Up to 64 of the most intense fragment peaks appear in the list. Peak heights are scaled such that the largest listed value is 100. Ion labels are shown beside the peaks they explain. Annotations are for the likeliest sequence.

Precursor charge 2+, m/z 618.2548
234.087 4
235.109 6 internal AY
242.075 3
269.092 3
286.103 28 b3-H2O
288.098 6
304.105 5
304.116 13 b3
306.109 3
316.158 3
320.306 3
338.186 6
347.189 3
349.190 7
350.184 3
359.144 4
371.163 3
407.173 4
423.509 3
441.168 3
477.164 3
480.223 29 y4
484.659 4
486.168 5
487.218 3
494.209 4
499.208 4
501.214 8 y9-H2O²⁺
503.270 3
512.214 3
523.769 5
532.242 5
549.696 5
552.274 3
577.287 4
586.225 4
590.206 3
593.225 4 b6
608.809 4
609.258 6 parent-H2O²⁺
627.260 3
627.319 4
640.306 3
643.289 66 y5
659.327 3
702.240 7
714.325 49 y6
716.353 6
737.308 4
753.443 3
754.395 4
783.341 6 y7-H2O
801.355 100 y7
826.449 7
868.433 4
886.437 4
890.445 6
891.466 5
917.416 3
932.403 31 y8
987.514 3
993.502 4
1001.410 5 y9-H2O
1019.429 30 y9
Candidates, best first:
1. DTSMSAYMSSR - almost certain
Precursor mass error: -0.6 ppm
Matched intensity: 65%
Backbone bonds with an ion: 6 of 10
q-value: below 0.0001
Species: Schizosaccharomyces pombe
Precursor neutral mass: 1234.495 Da

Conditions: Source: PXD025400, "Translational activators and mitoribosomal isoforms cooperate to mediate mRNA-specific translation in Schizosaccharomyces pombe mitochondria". The origin of the sample is Schizosaccharomyces pombe 927. Sample conditions: material: mitochondria; extract: anti-cMyc immunoprecipitate. Digest: trypsin. Instrument used: timsTOF Pro.